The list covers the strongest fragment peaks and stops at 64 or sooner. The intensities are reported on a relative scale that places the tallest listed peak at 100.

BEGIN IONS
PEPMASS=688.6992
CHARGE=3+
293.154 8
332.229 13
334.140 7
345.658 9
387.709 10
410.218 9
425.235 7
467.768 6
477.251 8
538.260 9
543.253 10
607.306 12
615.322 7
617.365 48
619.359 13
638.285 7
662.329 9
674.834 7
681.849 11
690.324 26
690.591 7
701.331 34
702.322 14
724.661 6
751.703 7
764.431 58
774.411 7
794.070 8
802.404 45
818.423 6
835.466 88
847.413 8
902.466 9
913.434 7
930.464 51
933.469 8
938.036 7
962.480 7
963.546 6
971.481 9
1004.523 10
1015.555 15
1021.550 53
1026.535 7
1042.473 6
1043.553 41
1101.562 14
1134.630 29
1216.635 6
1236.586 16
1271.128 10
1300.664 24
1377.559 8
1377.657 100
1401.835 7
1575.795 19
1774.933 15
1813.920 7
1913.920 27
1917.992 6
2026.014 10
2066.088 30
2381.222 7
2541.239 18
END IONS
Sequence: GPC(+57.02)RAFIQLWAFDAVKGK (fairly high, 90%)
PTMs: carbamidomethylation on C3
Chemical formula: C96H146N26O23S
Calculated mass: 2063.0775 Da
Precursor mass error: -0.8 ppm
Bonds covered: 8 of 17
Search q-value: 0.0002
Protein: Protein AMBP (AMBP, P02760)
Protein's organism: Homo sapiens
Observed mass: 2063.076 Da
Order taken from the database: G1-I7, D13-V15, K16-G17
Peak assignments: y8 at 835.466, y7 at 764.431, y9 at 1021.550, b8 at 930.464, y6 at 617.365, b7 at 802.404, b9 at 1043.553, y10 at 1134.630, b11 at 1300.664, a9 at 1015.555, y3 at 332.229, y9-NH3 at 1004.523, a8 at 902.466, internal AFD at 334.140, b9-NH3 at 1026.535, b10++ at 615.322, b8-NH3 at 913.434, a7 at 774.411, b17 at 1917.992

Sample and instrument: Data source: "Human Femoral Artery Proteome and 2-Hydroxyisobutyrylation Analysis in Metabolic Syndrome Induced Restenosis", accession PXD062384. The analysed material came from Homo sapiens. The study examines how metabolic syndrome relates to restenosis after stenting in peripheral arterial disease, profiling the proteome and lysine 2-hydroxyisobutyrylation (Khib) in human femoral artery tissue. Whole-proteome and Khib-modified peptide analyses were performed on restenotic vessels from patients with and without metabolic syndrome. The protein sample was treated with trypsin for digestion. Spectra were acquired on timsTOF Pro. The peak lists were processed by MaxQuant, which moves fragments of known charge to their 1+ m/z.